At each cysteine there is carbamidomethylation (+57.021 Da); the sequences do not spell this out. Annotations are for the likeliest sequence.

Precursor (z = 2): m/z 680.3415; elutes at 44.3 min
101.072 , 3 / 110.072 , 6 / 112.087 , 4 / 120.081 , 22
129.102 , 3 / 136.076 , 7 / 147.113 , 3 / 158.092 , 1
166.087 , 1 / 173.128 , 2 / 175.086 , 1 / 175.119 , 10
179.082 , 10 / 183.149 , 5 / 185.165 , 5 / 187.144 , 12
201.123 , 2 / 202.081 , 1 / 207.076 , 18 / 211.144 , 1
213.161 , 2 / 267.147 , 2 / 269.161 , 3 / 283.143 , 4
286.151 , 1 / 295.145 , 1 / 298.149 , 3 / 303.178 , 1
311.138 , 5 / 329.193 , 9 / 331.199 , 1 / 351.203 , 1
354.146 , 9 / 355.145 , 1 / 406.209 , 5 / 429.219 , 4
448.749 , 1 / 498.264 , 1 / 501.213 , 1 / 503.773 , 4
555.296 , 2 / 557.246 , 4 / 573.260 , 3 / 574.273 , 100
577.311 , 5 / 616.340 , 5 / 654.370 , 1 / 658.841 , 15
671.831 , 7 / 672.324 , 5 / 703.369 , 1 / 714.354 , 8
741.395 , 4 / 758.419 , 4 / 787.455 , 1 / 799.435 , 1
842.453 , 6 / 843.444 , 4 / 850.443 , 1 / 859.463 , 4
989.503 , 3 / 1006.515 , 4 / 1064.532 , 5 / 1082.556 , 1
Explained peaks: 175.119: y1 +R, 329.193: y3 +PG, 758.419: y7, 859.463: y8 +T, 503.773: y9²⁺ +F, 577.311: y10²⁺ +F, 207.076: b1 +(+43.01)-Y, 354.146: b2 +F, 501.213: b3 +F, 158.092: y1-NH3, 555.296: y5-NH3, 654.370: y6-NH3, 741.395: y7-NH3, 842.453: y8-NH3, 989.503: y9-NH3, 179.082: a1, 671.831: parent-NH3²⁺, 112.087: imm. R-NH3, 120.081: imm. F, 136.076: imm. Y
Call: (+43.01)-YFFTSVSRPGR - 99%
Mods: carbamylation on the N-terminus
Elemental formula: C62H90N18O17
Matched intensity: 36%
Bond coverage: 6 of 10
Species: Homo sapiens
Measured neutral mass: 1358.668 Da
Residues whose order the peaks leave open: S5-R8, P9-G10

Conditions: Sample origin: Homo sapiens. Recorded for this sample: material: lung tissue; clinical group: lung squamous cell carcinoma tumor; method: label-free LC-MS/MS, Q Exactive, basic reversed-phase fractionation; fraction: bRPLC fraction 02. Proteins were subjected to digestion with trypsin. Dissociation method: HCD.